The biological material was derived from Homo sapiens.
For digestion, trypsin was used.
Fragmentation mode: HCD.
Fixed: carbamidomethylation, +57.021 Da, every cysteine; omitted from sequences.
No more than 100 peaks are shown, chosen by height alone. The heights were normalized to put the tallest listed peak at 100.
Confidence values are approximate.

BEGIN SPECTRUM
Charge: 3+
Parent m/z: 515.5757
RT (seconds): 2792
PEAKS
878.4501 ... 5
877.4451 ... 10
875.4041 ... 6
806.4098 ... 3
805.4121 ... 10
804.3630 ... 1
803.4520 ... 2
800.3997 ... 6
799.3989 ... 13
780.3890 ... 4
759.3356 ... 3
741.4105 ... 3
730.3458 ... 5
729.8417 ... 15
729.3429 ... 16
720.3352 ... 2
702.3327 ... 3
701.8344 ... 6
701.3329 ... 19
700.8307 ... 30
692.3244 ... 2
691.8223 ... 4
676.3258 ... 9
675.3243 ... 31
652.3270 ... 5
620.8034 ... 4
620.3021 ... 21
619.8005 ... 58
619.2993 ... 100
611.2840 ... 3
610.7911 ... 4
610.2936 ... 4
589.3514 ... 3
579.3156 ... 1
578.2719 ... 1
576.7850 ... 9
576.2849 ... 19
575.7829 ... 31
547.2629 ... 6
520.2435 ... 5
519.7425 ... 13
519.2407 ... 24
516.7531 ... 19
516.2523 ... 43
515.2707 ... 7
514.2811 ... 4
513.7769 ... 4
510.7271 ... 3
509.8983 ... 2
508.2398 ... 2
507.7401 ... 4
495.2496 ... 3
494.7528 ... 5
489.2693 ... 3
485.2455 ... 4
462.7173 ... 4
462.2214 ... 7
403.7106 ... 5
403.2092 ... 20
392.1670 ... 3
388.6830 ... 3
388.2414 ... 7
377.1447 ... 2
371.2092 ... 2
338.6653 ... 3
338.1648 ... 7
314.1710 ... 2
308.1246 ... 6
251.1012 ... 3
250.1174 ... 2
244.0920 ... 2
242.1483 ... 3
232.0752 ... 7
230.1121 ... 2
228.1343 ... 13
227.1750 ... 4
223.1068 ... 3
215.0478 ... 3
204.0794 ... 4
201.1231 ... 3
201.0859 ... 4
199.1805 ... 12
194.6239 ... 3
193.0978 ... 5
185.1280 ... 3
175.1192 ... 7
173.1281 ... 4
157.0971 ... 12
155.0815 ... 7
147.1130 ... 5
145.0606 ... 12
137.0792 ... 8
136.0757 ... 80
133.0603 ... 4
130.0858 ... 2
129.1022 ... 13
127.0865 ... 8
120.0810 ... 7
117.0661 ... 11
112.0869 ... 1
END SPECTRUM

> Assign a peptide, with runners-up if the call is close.
* SGYSLNFSEGDGRR, probability 99%

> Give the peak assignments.
y11(2+) 619.2993 | imm(Y) 136.0757 | y11(2+) 13C 619.8005 | y10(2+) 575.7829 | y12(2+) 700.8307 | y9(2+) 519.2407 | y11(2+) 13C2 620.3021 | y12(2+) 13C 701.3329 | y10(2+) 13C 576.2849 | y13(2+) 729.3429 | y13(2+) 13C 729.8417 | internal LN 228.1343 | y9(2+) 13C 519.7425 | b2 145.0606 | a2 117.0661 | y10(2+) 13C2 576.7850 | imm(Y) 13C 137.0792 | y3 388.2414 | imm(F) 120.0810 | y8(2+) 462.2214 | y1 175.1192 | y12(2+) 13C2 701.8344 | b3 308.1246 | y9(2+) 13C2 520.2435 | y13(2+) 13C2 730.3458 | y11-H2O(2+) 610.2936 | y11(2+) 13C3 620.8034 | y11-H2O(2+) 13C 610.7911 | y12-H2O(2+) 691.8223 | internal SL-CO 173.1281 | internal YS 251.1012 | internal YS-CO 223.1068 | y7(2+) 388.6830 | y12(2+) 13C3 702.3327 | y7-NH3 759.3356 | internal SL 201.1231 | y3(2+) 194.6239 | y9-NH3(2+) 510.7271 | precursor-NH3(3+) 509.8983 | y3-NH3 371.2092 | y12-H2O(2+) 13C 692.3244 | y13-H2O(2+) 720.3352 | b4-H2O 377.1447 | imm(R-NH3) 112.0869